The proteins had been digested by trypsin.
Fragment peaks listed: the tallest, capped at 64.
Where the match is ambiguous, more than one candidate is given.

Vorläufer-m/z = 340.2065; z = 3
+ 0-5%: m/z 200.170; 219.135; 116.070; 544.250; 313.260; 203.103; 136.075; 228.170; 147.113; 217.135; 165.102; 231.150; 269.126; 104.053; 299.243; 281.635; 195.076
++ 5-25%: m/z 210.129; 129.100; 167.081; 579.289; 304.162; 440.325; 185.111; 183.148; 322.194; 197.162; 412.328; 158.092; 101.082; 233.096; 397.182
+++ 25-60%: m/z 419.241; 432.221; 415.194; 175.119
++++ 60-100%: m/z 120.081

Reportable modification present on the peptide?
Nope.

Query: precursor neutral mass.
Neutral mass = 3 × (m/z − 1.00728) = 1017.598 Da.

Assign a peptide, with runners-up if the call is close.
1. KVLVFQER 99%

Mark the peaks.
imm. F: 120.08
y1-NH3: 158.09
y1: 175.12
b2: 228.17
y4-NH3^2+: 281.64
y2: 304.16
a3: 313.26
a4: 412.33
y3-NH3: 415.19
y3: 432.22
b4: 440.33
y4: 579.29